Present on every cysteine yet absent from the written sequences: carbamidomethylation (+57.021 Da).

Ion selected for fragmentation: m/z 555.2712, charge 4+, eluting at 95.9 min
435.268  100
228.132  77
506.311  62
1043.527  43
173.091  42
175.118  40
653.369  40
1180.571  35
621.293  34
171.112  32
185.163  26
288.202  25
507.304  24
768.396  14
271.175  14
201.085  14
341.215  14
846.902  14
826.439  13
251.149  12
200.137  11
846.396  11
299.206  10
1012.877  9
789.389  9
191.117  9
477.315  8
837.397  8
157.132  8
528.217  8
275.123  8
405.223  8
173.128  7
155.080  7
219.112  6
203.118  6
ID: GGLVAEDGTTHHGAFDFAFLR
Confidence in the match: confident
Next best: none
Share of listed intensity explained: 77%; Bond coverage: 10 of 20; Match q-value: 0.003; Protein: 1-deoxy-D-xylulose-5-phosphate synthase (dxs, D8PBM6); Neutral mass: 2217.056 Da
Fragment annotation:
435.268  100 = y3
228.132  77 = b3
506.311  62 = y4
1043.527  43 = y9
173.091  42 = internal AE-CO
175.118  40 = y1
653.369  40 = y5
1180.571  35 = y10
621.293  34 = n/a
171.112  32 = internal GL
185.163  26 = n/a
288.202  25 = y2
507.304  24 = n/a
768.396  14 = y6
271.175  14 = y2-NH3
201.085  14 = internal AE
341.215  14 = internal GLVA
846.902  14 = y15++ 13C
826.439  13 = n/a
251.149  12 = n/a
200.137  11 = a3
846.396  11 = y15++
299.206  10 = n/a
1012.877  9 = n/a
789.389  9 = n/a
191.117  9 = internal AF-CO
477.315  8 = n/a
837.397  8 = y15-H2O++
157.132  8 = n/a
528.217  8 = n/a
275.123  8 = internal HH
405.223  8 = n/a
173.128  7 = n/a
155.080  7 = n/a
219.112  6 = internal AF
203.118  6 = n/a

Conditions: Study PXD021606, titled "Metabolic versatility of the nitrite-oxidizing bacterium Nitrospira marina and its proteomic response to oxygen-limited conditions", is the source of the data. The sample material stems from Nitrospira marina Nb-295. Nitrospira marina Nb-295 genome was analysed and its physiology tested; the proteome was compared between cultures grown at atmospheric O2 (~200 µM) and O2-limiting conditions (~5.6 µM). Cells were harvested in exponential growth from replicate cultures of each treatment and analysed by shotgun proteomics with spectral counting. The sample: strain: Nb-295; material: cells. The proteins were cleaved with trypsin. The peptides were measured on Q Exactive.